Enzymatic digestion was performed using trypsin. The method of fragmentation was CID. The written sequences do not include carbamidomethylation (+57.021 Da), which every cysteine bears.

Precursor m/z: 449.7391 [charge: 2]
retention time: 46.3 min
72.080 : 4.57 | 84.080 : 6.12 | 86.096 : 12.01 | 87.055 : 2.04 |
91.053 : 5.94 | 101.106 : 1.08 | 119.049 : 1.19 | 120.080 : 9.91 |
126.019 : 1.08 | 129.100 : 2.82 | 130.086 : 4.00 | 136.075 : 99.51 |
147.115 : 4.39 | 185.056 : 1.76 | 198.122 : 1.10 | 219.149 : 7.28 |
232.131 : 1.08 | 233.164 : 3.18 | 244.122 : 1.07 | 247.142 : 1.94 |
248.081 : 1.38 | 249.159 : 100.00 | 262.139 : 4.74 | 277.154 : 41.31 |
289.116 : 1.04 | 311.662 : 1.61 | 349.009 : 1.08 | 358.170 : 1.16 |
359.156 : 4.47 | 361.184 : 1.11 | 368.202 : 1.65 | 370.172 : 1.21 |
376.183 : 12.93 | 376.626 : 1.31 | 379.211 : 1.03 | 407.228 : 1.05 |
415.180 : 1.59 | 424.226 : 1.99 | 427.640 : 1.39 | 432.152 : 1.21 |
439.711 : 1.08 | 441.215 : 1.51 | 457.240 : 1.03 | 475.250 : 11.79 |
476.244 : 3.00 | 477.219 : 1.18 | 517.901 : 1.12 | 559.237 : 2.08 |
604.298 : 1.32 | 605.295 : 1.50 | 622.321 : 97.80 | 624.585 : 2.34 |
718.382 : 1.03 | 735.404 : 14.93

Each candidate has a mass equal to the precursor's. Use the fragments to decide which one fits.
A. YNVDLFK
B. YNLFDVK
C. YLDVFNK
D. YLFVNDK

D, YLFVNDK.

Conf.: near certain
Annotated peaks: 72.080 = imm V | 84.080 = imm K-NH3 | 86.096 = imm L/I | 87.055 = imm N | 101.106 = imm K | 120.080 = imm F | 130.086 = y1-NH3 | 136.075 = imm Y | 147.115 = y1 | 219.149 = internal-FV-CO | 247.142 = internal-FV | 249.159 = a2 | 262.139 = y2 | 277.154 = b2 | 311.662 = y5²⁺ | 358.170 = y3-H2O | 359.156 = y3-NH3 | 368.202 = y6²⁺ | 376.183 = y3 | 424.226 = b3 | 457.240 = y4-H2O | 475.250 = y4 | 605.295 = y5-NH3 | 622.321 = y5 | 718.382 = y6-NH3 | 735.404 = y6